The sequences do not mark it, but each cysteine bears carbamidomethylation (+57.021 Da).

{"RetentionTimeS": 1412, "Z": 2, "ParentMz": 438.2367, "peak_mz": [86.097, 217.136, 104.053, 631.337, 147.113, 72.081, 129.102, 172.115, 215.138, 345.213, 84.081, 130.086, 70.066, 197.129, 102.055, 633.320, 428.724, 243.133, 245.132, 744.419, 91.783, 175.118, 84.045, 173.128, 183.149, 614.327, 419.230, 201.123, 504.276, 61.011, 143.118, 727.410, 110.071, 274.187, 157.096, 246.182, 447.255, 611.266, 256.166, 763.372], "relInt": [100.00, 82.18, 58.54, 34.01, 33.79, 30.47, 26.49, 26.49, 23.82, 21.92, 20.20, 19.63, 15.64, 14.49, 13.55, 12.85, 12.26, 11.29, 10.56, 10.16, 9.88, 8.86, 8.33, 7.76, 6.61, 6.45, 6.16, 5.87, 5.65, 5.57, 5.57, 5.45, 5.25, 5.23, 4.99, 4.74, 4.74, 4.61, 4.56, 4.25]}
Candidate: MLGQTPTK
Estimated confidence: confident
Competing matches: n/a
Modified residues: none; Mass error: +0.7 ppm; Protein match: Troponin C, skeletal muscle (Tnnc2, P20801); Species: Mus musculus; Residues whose order the peaks leave open: G3-T5, P6-T7
Fragment ions: [(70.066, "Imm-P"), (84.045, "Imm-Q-NH3"), (84.081, "Imm-K-NH3"), (86.097, "Imm-L/I"), (104.053, "Imm-M"), (129.102, "y1-H2O"), (130.086, "y1-NH3"), (147.113, "y1"), (217.136, "a2"), (245.132, "b2"), (345.213, "y3"), (631.337, "y6"), (744.419, "y7")]

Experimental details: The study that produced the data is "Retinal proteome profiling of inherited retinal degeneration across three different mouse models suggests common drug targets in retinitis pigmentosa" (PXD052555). The biological source of the sample is Mus musculus. Peptides were generated by digestion with trypsin. Mass spectrometer: Q Exactive. Fragmentation method: HCD.